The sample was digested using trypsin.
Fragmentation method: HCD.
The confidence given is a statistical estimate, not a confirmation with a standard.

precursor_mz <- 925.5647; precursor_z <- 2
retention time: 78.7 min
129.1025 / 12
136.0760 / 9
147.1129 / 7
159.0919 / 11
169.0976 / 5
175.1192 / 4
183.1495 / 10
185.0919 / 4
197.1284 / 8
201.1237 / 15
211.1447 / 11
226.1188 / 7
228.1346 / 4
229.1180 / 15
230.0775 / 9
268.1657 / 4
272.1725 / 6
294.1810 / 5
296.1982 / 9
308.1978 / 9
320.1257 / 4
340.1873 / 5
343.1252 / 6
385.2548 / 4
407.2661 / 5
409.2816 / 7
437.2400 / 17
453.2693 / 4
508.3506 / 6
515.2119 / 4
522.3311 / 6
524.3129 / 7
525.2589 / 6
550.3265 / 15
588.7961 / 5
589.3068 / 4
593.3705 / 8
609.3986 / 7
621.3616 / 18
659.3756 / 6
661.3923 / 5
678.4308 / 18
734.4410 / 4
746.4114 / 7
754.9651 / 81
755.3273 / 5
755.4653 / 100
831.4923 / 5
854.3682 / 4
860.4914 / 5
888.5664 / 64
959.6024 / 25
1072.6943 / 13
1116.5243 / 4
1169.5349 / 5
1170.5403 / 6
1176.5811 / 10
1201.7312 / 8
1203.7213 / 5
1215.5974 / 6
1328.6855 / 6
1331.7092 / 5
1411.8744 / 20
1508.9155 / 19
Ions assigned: 169.10 [int. AP], 175.12 [y1], 183.15 [int. LP-CO], 197.13 [int. PV], 201.12 [a2], 211.14 [int. LP], 229.12 [b2], 272.17 [y2], 294.18 [int. PPV], 308.20 [int. LPP], 340.19 [int. PLE], 385.25 [y3], 407.27 [int. VLPP], 437.24 [int. PPLE], 453.27 [int. PLEL], 550.33 [int. PPLEL], 621.36 [int. PPLELA], 678.43 [y6], 754.97 [y14²⁺], 755.47 [y14²⁺+i], 888.57 [y8], 959.60 [y9], 1072.69 [y10], 1201.73 [y11], 1411.87 [y13], 1508.92 [y14]
ID: EVLPPLELAPLPPVLPR [very high]
PTMs: none; Error: +3.9 ppm; Explained intensity: 68%; Backbone bonds with an ion: 11 of 16; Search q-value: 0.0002; Observed mass: 1849.115 Da; Residues whose order the peaks leave open: E1-V2, P5-L6, P10-L11, P12-V14